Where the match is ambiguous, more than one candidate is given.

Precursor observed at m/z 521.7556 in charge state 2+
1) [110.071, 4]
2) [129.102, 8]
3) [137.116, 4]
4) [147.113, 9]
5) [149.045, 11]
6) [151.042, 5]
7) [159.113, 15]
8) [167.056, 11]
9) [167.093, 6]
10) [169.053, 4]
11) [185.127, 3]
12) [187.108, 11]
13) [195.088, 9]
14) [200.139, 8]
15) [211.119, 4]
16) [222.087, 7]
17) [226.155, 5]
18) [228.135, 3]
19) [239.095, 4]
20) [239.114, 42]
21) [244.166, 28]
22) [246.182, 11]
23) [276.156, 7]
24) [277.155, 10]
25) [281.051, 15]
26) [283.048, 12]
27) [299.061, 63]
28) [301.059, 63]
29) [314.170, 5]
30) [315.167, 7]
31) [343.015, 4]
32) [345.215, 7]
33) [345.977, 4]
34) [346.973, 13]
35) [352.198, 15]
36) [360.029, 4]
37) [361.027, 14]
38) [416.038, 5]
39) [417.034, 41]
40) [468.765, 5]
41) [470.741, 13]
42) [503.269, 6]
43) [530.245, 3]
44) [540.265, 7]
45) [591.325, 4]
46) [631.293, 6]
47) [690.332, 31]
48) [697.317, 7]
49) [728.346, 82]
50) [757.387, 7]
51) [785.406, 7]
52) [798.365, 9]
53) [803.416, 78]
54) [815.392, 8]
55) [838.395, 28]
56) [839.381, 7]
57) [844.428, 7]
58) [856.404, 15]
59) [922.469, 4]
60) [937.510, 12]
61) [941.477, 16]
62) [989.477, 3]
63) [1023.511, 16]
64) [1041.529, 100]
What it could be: {"SVQPTSEER(+10)": "99%"}
Theoretical neutral mass: 1041.4966 Da
Matched intensity: 19%
Cleavages seen: 6 of 8
Organism: Homo sapiens
Precursor neutral mass: 1041.497 Da
Stretches of unproven order: S1-V2, S6-E7
Peaks accounted for: y1 +R(+10) 185.127, y2 +E 314.170, y4 +SE 530.245, y5 +T 631.293, y6 +P 728.346, y7 +Q 856.404, b2 +SV 187.108, b3 +Q 315.167, y7-H2O 838.395, y7-NH3 839.381, a2 159.113

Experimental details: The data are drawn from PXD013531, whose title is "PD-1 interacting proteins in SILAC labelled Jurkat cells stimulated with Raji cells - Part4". The sample analysed here came from Homo sapiens. The sample: strain: Jurkat T cells with heavy-labelled Raji B cells; material: PD-1-OST affinity-purified complexes from cell lysate; extract: Strep-Tactin affinity purification. Digested with trypsin. MS used: Orbitrap Fusion Lumos. The peak lists were processed by MaxQuant, which moves fragments of known charge to their 1+ m/z.